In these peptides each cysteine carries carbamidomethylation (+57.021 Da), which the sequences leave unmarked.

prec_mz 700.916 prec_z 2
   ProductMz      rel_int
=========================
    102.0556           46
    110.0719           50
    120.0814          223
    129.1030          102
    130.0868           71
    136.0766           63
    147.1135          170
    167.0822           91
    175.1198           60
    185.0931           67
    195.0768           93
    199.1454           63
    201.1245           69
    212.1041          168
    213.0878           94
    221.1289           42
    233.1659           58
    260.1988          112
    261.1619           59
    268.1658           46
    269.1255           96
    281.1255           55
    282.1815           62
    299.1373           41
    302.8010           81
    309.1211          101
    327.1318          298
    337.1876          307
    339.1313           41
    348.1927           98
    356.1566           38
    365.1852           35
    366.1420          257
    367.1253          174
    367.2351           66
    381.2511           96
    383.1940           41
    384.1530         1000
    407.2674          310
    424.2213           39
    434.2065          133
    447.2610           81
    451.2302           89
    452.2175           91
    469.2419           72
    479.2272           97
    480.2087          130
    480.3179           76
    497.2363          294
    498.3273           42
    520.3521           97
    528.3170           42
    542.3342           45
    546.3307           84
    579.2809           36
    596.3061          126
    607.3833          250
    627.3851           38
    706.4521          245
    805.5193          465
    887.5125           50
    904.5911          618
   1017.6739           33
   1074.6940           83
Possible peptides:
1. [Formyl]-SPNGLVVVSIFIK (medium)
2. S[Formyl]PNGLVVVSIFIK (very low)
These differ only in where the modification sits.
Precursor neutral mass: 1399.817 Da
Explained peaks (best match):
120.0814,imm. F
129.1030,y1-H2O+
130.0868,y1-NH3+
147.1135,y1+
185.0931,a2+
195.0768,b2-H2O+
199.1454,internal VV
201.1245,internal SI
212.1041,internal PN
213.0878,b2+
233.1659,internal IF-CO
260.1988,y2+
261.1619,internal IF
269.1255,internal PNG
299.1373,a3+
309.1211,b3-H2O+
327.1318,b3+
348.1927,internal SIF
356.1566,a4+
366.1420,b4-H2O+
367.1253,b4-NH3+
384.1530,b4+
407.2674,y3+
447.2610,internal VSIF
469.2419,a5+
479.2272,b5-H2O+
480.2087,b5-NH3+
497.2363,b5+
520.3521,y4+
579.2809,b6-NH3+
596.3061,b6+
607.3833,y5+
706.4521,y6+
805.5193,y7+
904.5911,y8+
1017.6739,y9+
1074.6940,y10+

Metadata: Species in the dataset: Mus musculus and Rattus norvegicus. The proteins had been digested by trypsin. MS/MS fragmentation: HCD.